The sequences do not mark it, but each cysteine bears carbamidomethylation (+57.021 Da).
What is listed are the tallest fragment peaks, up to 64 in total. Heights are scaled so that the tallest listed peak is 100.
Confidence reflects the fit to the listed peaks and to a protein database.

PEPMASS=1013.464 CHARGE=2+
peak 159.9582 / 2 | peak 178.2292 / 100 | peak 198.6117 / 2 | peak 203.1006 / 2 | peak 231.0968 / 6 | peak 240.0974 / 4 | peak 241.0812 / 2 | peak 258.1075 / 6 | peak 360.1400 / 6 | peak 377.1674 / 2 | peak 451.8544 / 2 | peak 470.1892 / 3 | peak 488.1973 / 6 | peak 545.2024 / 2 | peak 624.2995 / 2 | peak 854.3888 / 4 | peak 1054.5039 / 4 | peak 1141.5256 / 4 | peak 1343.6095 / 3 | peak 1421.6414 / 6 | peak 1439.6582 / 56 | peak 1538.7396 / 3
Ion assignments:
624.30 → y6
854.39 → y8 +TE
1054.50 → y10 +SI
1141.53 → y11 +S
1439.66 → y14 +PSN
1538.74 → y15 +V
231.10 → b2 +TE
360.14 → b3 +E
488.20 → b4 +Q
1421.64 → y14-18
470.19 → b4-18
203.10 → a2
240.10 → internal EQ-18
258.11 → internal EQ
Candidate sequences: {"TEEQVPSNSSITETSSSSR": 0.90}
Modified residues: none
Formula: C79H132N24O38
Cleavages seen: 8 of 18
Order not fixed by the main ion series: T1-E2, P6-N8, S10-I11, T12-E13, T14-R19

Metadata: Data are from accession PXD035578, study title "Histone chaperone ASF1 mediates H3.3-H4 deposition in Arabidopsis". Biological source: Arabidopsis thaliana. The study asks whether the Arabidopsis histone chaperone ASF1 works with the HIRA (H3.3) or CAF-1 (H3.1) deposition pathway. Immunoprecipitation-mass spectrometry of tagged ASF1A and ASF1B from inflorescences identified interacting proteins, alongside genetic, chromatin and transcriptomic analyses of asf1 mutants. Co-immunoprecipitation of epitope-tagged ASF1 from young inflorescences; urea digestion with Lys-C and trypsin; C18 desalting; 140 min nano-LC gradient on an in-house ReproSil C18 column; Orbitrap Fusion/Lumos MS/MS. Recorded for this sample: strain: Col-0; method: IP-MS, 140 min gradient, Orbitrap. The digest was prepared with trypsin. Fragmentation: HCD.